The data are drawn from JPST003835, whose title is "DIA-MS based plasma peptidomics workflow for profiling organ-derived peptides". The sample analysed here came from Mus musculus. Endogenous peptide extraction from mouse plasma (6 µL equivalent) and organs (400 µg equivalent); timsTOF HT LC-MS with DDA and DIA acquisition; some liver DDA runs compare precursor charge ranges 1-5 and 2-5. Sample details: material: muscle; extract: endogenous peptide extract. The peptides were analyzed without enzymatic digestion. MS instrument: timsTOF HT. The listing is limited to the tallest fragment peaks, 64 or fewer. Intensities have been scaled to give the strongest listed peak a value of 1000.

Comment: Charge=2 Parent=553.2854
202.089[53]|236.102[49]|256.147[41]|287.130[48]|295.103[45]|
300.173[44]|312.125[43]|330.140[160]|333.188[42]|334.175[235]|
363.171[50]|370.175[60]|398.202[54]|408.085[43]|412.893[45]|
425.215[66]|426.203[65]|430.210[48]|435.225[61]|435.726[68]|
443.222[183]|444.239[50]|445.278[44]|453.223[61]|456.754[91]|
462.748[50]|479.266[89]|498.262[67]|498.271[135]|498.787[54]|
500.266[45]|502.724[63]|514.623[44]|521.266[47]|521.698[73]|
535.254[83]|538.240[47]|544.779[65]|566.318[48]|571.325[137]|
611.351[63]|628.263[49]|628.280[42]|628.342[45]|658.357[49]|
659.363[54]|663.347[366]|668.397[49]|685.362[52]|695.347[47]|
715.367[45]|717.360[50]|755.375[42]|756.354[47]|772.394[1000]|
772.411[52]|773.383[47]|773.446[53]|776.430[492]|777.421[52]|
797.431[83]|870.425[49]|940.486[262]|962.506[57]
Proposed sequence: SGGQLKSGGPAF, probability 99%
PTMs: none | Chemical formula: C48H76N14O16 | Monoisotopic mass: 1104.5564 Da | Error: -0.1 ppm
Peak assignments:
b_4-H2O	312.13
b_4	330.14
y_3	334.18
b_5-H2O	425.22
b_5-NH3	426.20
b_10++	435.23
b_10++ iso1	435.73
b_5	443.22
y_9-NH3++	444.24
y_6	535.25
parent-NH3++	544.78
b_6	571.33
b_7	658.36
y_7	663.35
b_8	715.37
b_9-NH3	755.38
b_9	772.39
y_8	776.43
b_11	940.49